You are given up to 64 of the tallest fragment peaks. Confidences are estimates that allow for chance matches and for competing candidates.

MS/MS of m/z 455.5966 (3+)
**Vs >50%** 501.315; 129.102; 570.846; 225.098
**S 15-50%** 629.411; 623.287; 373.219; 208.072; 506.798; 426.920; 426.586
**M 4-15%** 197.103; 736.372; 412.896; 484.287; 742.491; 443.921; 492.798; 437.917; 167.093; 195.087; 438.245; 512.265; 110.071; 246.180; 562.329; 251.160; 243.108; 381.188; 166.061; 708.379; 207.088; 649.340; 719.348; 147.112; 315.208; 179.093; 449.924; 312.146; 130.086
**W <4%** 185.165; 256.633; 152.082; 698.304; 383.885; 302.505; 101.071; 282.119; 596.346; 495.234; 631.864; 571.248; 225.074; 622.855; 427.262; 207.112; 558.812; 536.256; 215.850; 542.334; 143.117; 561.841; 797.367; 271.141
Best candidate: SHGVNQLKPTRK
Chance of being right: 99%
Not ruled out: -
Formula: C58H101N21O17; Theoretical neutral mass: 1363.7684 Da; Share of listed intensity explained: 77%; Bonds covered: 9 of 11; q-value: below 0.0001; Protein match: Ribosomal protein L15 (100115408, A0A7M7R3L3); Taxon: Nasonia vitripennis; Measured neutral mass: 1363.768 Da; Residues the ladder does not order: P9-R11
Assignments: immonium Q at 101.071, immonium H at 110.071, y1-H2O at 129.102, y1-NH3 at 130.086, y1 at 147.112, internal-HG-CO at 167.093, internal-HG at 195.087, a2 at 197.103, b2-H2O at 207.088, b2 at 225.098, internal-NQ at 243.108, y4^2 at 251.160, internal-GVN at 271.141, b3 at 282.119, b6^2 at 312.146, y5^2 at 315.208, b4 at 381.188, y11^3 at 426.586, y11^3 isotope at 426.920, y7-NH3^2 at 427.262, prec-NH3^3 at 449.924, y4-NH3 at 484.287, y8^2 at 492.798, b5 at 495.234, y4 at 501.315, y9^2 at 542.334, y10-H2O^2 at 561.841, y10-NH3^2 at 562.329, y10^2 at 570.846, b6 at 623.287, y5 at 629.411, a7 at 708.379, b7-NH3 at 719.348, b7 at 736.372, y6 at 742.491

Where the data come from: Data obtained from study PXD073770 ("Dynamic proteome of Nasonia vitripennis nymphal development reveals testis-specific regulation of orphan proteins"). The specimen is from Nasonia vitripennis. Protease used: trypsin. Instrument for these spectra: Q Exactive HF.